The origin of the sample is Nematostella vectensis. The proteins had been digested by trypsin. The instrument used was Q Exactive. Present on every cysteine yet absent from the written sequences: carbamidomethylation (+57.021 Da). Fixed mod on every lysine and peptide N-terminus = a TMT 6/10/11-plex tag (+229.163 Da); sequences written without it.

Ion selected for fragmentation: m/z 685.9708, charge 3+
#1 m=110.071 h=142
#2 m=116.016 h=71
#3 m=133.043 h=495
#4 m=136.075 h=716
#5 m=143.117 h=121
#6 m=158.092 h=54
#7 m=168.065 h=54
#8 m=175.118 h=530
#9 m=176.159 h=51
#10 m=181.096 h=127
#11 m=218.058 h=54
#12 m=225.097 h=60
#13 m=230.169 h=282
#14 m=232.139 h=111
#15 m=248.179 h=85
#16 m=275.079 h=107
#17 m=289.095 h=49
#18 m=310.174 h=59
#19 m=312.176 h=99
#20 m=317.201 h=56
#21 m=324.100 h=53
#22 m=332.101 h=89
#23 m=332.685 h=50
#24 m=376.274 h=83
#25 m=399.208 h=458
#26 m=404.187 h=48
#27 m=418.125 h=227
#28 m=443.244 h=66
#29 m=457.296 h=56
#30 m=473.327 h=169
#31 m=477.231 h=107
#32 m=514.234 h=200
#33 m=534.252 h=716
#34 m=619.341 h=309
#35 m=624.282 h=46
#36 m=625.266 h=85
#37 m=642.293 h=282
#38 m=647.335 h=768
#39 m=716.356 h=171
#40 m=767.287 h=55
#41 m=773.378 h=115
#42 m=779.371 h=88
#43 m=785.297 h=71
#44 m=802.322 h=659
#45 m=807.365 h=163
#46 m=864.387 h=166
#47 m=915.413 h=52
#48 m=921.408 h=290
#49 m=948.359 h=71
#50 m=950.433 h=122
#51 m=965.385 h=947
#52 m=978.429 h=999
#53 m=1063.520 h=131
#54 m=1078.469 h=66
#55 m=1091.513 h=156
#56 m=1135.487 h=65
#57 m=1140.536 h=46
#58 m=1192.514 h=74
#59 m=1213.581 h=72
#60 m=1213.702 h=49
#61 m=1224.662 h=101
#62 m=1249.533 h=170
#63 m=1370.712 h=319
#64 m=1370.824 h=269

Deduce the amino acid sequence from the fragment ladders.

In neutral form, the 3+ precursor at m/z 685.9708 has a mass of 2054.891 Da.

From the C-terminus, the y series, with water plus one proton (19.018) as its origin:
y1 175.118: +156.100 = R
y2 312.176: +137.058 = H
y3 399.208: +87.032 = S
y4 514.234: +115.026 = D
y5 642.293: +128.059 = Q
y6 802.322: +160.029 = C(+57.02)
y7 965.385: +163.063 = Y
y8 1078.469: +113.084 = L/I
y9 1135.487: +57.018 = G
y10 1192.514: +57.027 = G
y11 1249.533: +57.019 = G
From the final y ion to the whole peptide (MH+): 806.36 = residues not identified by this step

b ions, from the N-terminus, starting at a proton (1.007):
b1 317.201: +316.194 = S with the terminal +229.16
b2 477.231: +160.030 = C(+57.02)
b3 534.252: +57.021 = G
b4 647.335: +113.083 = L/I
b5 807.365: +160.030 = C(+57.02)
b6 864.387: +57.022 = G
b7 921.408: +57.021 = G
b8 978.429: +57.021 = G
b9 1091.513: +113.084 = L/I

Matched to SCGLCGGGIYCQDSHR, 2054.892 Da calc. These steps cannot tell L from I.

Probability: 0.99
Ion assignments:
y1	175.118
y2	312.176
y3	399.208
y4	514.234
y5	642.293
y6	802.322
y7	965.385
y8	1078.469
y9	1135.487
y10	1192.514
y11	1249.533
y11²⁺	625.266
b1	317.201
b2	477.231
b3	534.252
b4	647.335
b5	807.365
b6	864.387
b7	921.408
b8	978.429
b9	1091.513
y1-NH3	158.092
y5-H2O	624.282
y6-NH3	785.297
y7-NH3	948.359
a4	619.341
a5	779.371
a8	950.433
a9	1063.520
internal CG	218.058
internal SH	225.097
internal CGG	275.079
internal CQ	289.095
internal YC	324.100
internal CGGG	332.101
imm H	110.071
imm C(cam)	133.043
imm Y	136.075
tag ion	230.169